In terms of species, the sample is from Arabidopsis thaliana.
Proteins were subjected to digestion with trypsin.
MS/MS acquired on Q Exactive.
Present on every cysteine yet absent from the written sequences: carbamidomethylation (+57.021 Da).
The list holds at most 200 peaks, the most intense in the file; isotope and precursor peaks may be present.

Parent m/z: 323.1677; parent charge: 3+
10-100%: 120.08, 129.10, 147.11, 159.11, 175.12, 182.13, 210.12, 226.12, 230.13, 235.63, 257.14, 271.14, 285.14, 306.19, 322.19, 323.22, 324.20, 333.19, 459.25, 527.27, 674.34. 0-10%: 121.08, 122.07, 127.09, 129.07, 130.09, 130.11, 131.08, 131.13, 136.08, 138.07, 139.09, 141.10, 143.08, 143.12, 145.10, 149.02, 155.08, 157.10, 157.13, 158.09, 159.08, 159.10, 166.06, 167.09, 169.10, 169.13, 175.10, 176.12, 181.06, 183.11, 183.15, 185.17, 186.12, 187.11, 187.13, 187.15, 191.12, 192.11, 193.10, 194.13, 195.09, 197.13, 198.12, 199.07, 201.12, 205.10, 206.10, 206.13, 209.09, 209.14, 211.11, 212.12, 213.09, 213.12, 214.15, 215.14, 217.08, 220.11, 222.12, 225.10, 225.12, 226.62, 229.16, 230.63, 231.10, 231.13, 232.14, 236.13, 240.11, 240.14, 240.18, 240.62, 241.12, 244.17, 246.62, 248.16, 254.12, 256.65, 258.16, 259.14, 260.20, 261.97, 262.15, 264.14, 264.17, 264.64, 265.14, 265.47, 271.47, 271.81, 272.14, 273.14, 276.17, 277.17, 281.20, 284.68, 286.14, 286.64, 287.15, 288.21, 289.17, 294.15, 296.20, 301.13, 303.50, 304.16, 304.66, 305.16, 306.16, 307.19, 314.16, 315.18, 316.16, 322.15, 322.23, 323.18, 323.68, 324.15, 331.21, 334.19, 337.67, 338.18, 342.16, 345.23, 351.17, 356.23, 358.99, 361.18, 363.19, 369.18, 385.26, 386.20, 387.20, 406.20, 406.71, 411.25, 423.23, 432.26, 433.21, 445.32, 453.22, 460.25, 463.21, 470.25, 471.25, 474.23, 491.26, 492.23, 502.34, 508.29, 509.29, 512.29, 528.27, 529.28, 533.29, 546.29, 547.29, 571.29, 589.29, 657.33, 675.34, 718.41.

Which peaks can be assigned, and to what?
120.08 imm F
121.08 imm F isotope
129.10 a_2
130.11 a_2 isotope
139.09 b_2-H2O
157.10 b_2
158.09 y_1-NH3
159.10 y_1-NH3 isotope
175.12 y_1
176.12 y_1 isotope
235.63 y_4 2+
236.13 y_4 2+ isotope
258.16 y_2-H2O
259.14 y_2-NH3
264.14 y_5 2+
264.64 y_5 2+ isotope
271.14 y_7 3+
271.47 y_7 3+ isotope
271.81 y_7 3+ 2nd isotope
294.15 b_3
304.16 y_8 3+
315.18 y_3-H2O
316.16 y_3-NH3
333.19 y_3
334.19 y_3 isotope
337.67 y_6 2+
338.18 y_6 2+ isotope
342.16 int(HFG)
406.20 y_7 2+
406.71 y_7 2+ isotope
453.22 y_4-NH3
470.25 y_4
471.25 y_4 isotope
527.27 y_5
528.27 y_5 isotope
529.28 y_5 2nd isotope
674.34 y_6
675.34 y_6 isotope

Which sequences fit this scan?
1. GVHFGHGTR (prob. 99%)